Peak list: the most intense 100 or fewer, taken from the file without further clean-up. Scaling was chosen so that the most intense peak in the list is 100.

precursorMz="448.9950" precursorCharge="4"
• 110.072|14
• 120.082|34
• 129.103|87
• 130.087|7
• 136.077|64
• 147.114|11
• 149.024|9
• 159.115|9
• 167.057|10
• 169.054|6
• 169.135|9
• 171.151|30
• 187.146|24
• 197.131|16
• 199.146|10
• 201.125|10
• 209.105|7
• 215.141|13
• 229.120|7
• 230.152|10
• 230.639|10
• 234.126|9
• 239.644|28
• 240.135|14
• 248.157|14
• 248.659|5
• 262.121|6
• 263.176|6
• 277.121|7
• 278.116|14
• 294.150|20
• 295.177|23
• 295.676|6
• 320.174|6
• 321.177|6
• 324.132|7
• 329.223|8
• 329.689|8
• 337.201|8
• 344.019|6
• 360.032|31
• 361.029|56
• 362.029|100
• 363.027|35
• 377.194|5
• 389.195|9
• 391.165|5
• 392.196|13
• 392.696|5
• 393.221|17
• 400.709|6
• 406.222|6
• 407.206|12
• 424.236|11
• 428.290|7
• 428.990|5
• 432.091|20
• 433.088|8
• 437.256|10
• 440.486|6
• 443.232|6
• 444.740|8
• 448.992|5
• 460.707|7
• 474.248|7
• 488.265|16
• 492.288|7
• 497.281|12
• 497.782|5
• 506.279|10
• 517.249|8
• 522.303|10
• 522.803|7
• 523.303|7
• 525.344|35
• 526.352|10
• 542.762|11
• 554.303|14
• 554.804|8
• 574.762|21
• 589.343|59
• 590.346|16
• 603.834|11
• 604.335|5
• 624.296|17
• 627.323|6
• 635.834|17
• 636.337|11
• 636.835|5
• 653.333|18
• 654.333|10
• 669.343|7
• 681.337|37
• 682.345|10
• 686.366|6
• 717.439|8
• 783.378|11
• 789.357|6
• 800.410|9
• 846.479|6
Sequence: KAHSVYNFEKPVVM[+15.9949]K (99%)
Modified residues: oxidation on M14
Molecular formula: C82H129N21O22S
Theoretical neutral mass: 1791.9342 Da
Precursor mass error: +9.3 ppm
Protein: Origin recognition complex subunit 4 (ORC4, O43929)
Location: 360-374
Protein's organism: Homo sapiens
Residues whose order the peaks leave open: K1-H3
Explained peaks: y1-H2O = 129.10 | imm. Y = 136.08 | y5 = 589.34 | y5-CH4SO = 525.34 | imm. F = 120.08 | y5 2+ = 295.18 | y2 = 294.15 | y3 = 393.22 | y10 2+ = 635.83 | y5 iso1 = 590.35 | y9 2+ = 554.30 | imm. H = 110.07 | b7-NH3 2+ = 392.20 | y8 2+ = 497.28 | b4-NH3 = 407.21 | b4 = 424.24 | y10 2+ iso1 = 636.34 | y10-CH4SO 2+ = 603.83 | b7-NH3 = 783.38 | y1 = 147.11 | b5-NH3 = 506.28 | y2-CH4SO = 230.15 | y9-CH4SO 2+ = 522.30 | y5-CH4SO iso1 = 526.35 | b7 = 800.41 | y3-CH4SO = 329.22 | precursor-NH3 4+ = 444.74 | y9 2+ iso1 = 554.80 | y6 = 717.44 | b3 = 337.20 | y4 = 492.29 | b6-NH3 = 669.34 | y9-CH4SO 2+ iso1 = 522.80 | b8 2+ = 474.25 | y9-CH4SO 2+ iso2 = 523.30 | y4-CH4SO = 428.29 | y1-NH3 = 130.09 | y2-NH3 = 277.12 | b4-H2O = 406.22 | y10-NH3 2+ = 627.32 | b6 = 686.37 | b7 2+ = 400.71 | y5-CH4SO 2+ = 263.18 | b3-NH3 = 320.17 | y5 2+ iso1 = 295.68 | y7 = 846.48 | precursor 4+ = 448.99 | y10 2+ iso2 = 636.84 | b7-NH3 2+ iso1 = 392.70 | y10-CH4SO 2+ iso1 = 604.34 | NFE internal = 391.17 | y8 2+ iso1 = 497.78

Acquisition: The sample under study is from Homo sapiens. The protease here was trypsin. Ions fragmented via HCD.